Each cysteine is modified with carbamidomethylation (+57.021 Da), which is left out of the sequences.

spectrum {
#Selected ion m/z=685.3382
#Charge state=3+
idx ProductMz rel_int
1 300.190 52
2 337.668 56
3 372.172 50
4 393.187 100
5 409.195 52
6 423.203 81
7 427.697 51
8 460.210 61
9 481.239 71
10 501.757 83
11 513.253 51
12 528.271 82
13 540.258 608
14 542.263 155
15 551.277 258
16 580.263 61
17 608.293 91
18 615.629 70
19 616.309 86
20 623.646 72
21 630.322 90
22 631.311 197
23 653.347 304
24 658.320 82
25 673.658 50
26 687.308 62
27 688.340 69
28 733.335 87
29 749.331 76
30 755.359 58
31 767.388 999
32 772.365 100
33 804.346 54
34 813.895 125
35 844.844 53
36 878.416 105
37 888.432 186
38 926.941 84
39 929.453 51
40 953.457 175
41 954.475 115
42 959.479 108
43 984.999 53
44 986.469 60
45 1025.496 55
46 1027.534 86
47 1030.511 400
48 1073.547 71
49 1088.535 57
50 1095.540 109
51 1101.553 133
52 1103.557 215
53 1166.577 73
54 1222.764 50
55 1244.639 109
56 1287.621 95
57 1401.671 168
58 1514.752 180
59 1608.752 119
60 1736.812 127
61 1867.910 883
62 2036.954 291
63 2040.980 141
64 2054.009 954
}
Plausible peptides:
- SVLENHHAAAAWNLFMSR (99%)
Chemical formula: C91H136N28O25S | Intensity explained: 64% | Bond coverage: 11 of 17 | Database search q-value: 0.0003 | Species: Homo sapiens | Precursor neutral mass: 2052.993 Da | Residues whose order the peaks leave open: S1-V2, E4-H7, M16-R18
Identified fragments: [(300.190, "b(3)"), (393.187, "y(3)"), (409.195, "b(7)^2"), (540.258, "y(4)"), (542.263, "b(11)-H2O^2"), (551.277, "b(11)^2"), (653.347, "y(5)"), (767.388, "y(6)"), (888.432, "b(8)"), (953.457, "y(7)"), (959.479, "b(9)"), (1030.511, "b(10)"), (1073.547, "a(11)"), (1095.540, "y(9)"), (1101.553, "b(11)"), (1166.577, "y(10)"), (1287.621, "b(12)"), (1401.671, "b(13)"), (1514.752, "b(14)"), (1608.752, "y(14)-NH3"), (1736.812, "y(15)-H2O"), (1867.910, "y(16)"), (2054.009, "prec")]

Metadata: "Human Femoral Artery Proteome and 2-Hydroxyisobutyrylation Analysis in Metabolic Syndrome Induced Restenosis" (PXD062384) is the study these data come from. The sample was sourced from Homo sapiens. Protease used: trypsin. Analysis was carried out on timsTOF Pro. Multiply charged fragments may be listed at their singly charged m/z, since the data were charge-deconvoluted.